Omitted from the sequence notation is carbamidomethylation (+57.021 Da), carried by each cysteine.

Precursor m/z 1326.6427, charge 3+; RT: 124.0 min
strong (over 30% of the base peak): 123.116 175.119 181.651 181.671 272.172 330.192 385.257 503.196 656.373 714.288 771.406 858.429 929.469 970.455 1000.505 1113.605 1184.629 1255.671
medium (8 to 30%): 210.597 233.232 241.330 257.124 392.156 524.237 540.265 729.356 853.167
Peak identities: 175.12 -> y1, 272.17 -> y2, 385.26 -> y3, 656.37 -> y6, 771.41 -> y7, 858.43 -> y8, 929.47 -> y9, 1000.51 -> y10, 1184.63 -> y12, 1255.67 -> y13, 503.20 -> b4, 714.29 -> b6, 257.12 -> internal QQ, 524.24 -> internal PPDVD
Top hit: MDQQPNPPDVDAFLDSTLVGDDPALAAALAASDAAELPR (very likely, 90%)
Formula: C171H269N45O62S
Calculated mass: 3976.9000 Da
Mass error: +1.6 ppm
Bonds covered: 12 of 38
Protein match: Catechol O-methyltransferase (Rv0187, O07431)
Protein positions: 3-41
Protein's organism: Mycobacterium tuberculosis
Neutral mass: 3976.906 Da

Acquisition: Sample species: Mycobacterium tuberculosis H37Rv. For digestion, trypsin was used. Note that the instrument was Orbitrap Eclipse.